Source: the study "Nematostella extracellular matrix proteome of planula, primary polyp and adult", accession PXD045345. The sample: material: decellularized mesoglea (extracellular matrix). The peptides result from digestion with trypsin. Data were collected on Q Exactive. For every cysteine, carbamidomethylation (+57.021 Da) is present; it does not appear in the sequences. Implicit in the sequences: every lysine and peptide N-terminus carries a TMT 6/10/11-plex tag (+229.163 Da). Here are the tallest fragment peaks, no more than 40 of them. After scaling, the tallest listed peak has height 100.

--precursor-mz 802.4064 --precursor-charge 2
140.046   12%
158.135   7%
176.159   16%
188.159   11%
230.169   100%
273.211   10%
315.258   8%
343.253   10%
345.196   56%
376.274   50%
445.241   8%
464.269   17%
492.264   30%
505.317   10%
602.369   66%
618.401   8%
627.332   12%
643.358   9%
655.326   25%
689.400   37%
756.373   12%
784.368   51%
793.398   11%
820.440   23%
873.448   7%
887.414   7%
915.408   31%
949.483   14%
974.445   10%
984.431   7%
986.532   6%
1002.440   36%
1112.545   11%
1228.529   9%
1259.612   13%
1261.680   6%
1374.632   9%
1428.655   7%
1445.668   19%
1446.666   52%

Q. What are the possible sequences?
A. DFYEMSPEK - very strong, 99%

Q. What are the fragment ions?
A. 376.274 -> y1, 505.317 -> y2, 602.369 -> y3, 689.400 -> y4, 820.440 -> y5, 949.483 -> y6, 1112.545 -> y7, 1259.612 -> y8, 345.196 -> b1, 492.264 -> b2, 655.326 -> b3, 784.368 -> b4, 915.408 -> b5, 1002.440 -> b6, 1228.529 -> b8, 984.431 -> b6-H2O, 464.269 -> a2, 627.332 -> a3, 756.373 -> a4, 887.414 -> a5, 974.445 -> a6, 793.398 -> precursor-H2O++, 230.169 -> tag ion

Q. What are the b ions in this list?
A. b1, b2, b3, b4, b5, b6 and b8.

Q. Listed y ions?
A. y1, y2, y3, y4, y5, y6, y7 and y8.

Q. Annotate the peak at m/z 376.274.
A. The signal at m/z 376.274 is annotated y1: the last residue (K), charge 1+.